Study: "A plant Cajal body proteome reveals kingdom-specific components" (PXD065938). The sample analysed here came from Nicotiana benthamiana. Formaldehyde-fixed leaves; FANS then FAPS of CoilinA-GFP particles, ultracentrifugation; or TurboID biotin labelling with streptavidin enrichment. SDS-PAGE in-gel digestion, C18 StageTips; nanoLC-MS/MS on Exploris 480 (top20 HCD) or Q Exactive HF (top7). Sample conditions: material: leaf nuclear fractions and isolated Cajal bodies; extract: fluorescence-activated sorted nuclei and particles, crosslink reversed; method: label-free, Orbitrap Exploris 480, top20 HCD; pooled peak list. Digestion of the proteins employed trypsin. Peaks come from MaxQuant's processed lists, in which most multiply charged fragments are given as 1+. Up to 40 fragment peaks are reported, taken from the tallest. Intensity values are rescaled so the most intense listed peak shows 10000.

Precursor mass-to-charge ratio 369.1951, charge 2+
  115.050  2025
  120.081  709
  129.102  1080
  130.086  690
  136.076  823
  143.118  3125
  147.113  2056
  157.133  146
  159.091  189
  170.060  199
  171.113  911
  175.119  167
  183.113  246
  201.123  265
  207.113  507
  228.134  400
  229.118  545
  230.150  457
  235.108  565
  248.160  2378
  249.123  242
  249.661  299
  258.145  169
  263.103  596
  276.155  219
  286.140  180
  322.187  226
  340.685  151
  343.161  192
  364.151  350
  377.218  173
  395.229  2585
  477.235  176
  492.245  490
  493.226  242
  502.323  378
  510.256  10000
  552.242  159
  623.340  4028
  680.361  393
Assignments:
147.113	y1
248.160	y2
395.229	y3
510.256	y4
623.340	y5
680.361	y6
340.685	y6^2
115.050	b2
228.134	b3
343.161	b4
129.102	y1-18
130.086	y1-17
230.150	y2-18
377.218	y3-18
492.245	y4-18
493.226	y4-17
143.118	int GL-28
171.113	int GL
201.123	int LD-28
229.118	int LD
235.108	int DF-28
249.123	int FT
263.103	int DF
286.140	int GLD
364.151	int DFT
477.235	int LDFT
120.081	imm(F)
Interpretation: GGLDFTK (confidence 95%)
Modified residues: none; Elemental formula: C33H52N8O11; Monoisotopic mass: 736.3756 Da; Mass error: +0.1 ppm; Share of listed intensity explained: 90%; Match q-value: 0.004